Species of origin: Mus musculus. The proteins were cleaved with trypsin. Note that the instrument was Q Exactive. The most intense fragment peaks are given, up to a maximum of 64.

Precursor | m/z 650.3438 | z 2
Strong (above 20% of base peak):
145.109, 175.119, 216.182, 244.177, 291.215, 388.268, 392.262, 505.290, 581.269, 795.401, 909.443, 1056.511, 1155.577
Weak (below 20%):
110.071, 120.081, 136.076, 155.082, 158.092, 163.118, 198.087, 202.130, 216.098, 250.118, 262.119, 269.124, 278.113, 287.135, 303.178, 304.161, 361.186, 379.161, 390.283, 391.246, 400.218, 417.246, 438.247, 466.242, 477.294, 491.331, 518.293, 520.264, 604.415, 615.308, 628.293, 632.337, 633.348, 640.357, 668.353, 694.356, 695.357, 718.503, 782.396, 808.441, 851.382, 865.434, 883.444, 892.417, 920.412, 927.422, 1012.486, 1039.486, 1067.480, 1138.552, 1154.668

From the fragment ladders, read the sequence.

The precursor has m/z 650.3438 and charge 2+, which gives a neutral mass of 1298.673 Da.

y series read C-terminus first; origin at water plus a proton (19.018):
y1 175.119: +156.101 = R
y2 304.161: +129.042 = E
y3 417.246: +113.085 = L/I
y4 518.293: +101.047 = T
y5 632.337: +114.044 = N
y6 795.401: +163.064 = Y
y7 909.443: +114.042 = N
y8 1056.511: +147.068 = F
Last y ion to MH+: 243.17 = V with the terminal +144.10

Take a proton (1.007) as the start and read the b series from the N-terminus:
b1 244.177: +243.170 = V with the terminal +144.10
b2 391.246: +147.069 = F
b3 505.290: +114.044 = N
b4 668.353: +163.063 = Y
b5 782.396: +114.043 = N
b6 883.444: +101.048 = T
Spacing between the final b ion and MH+ minus water: 398.23 = a gap that this step does not resolve

The peptide [iTRAQ4plex]-VFNYNTLER is the match, with a theoretical mass of 1298.674 Da. Note that the steps do not separate L from I.

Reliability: 99%
Ion assignments: 120.081 imm(F), 136.076 imm(Y), 145.109 whole tag, 158.092 y1-NH3, 175.119 y1, 198.087 internal NT-H2O, 216.098 internal NT, 216.182 a1, 244.177 b1, 250.118 internal NY-CO, 262.119 internal FN, 278.113 internal NY, 287.135 y2-NH3, 304.161 y2, 379.161 internal YNT, 391.246 b2, 400.218 y3-NH3, 417.246 y3, 477.294 a3, 505.290 b3, 518.293 y4, 615.308 y5-NH3, 632.337 y5, 640.357 a4, 668.353 b4, 782.396 b5, 795.401 y6, 865.434 b6-H2O, 883.444 b6, 892.417 y7-NH3, 909.443 y7, 1039.486 y8-NH3, 1056.511 y8